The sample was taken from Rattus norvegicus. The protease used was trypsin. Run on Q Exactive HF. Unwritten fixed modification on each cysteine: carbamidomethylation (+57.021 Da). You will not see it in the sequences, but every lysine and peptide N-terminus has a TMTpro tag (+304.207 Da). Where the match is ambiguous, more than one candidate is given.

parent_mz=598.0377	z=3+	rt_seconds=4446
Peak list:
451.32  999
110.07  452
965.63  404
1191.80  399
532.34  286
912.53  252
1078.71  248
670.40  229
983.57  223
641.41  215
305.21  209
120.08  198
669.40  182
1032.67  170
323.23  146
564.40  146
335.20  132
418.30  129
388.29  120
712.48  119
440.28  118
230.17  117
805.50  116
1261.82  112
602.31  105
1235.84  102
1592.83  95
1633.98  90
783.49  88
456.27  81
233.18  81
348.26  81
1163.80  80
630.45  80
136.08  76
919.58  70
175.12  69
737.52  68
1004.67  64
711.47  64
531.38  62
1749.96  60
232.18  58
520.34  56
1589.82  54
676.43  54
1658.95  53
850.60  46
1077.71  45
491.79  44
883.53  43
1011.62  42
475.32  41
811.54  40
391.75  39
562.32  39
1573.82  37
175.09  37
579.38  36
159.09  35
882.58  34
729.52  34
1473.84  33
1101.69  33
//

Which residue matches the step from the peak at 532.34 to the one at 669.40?
The peaks are 137.06 apart, matching histidine (H) with residue mass 137.06.

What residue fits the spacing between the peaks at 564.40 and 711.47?
The residue mass of phenylalanine (F) is 147.07, which matches the gap of 147.07.

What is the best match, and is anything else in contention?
{"GIGHIEAVFLK": "high, 95%"}

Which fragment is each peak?
451.32 (y1), 564.40 (y2), 711.47 (y3), 475.32 (b2), 532.34 (b3), 669.40 (b4), 335.20 (b4++), 391.75 (b5++), 456.27 (b6++), 491.79 (b7++), 641.41 (a4), 110.07 (immonium H), 120.08 (immonium F), 305.21 (cleaved tag)

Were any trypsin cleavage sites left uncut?
Zero missed sites.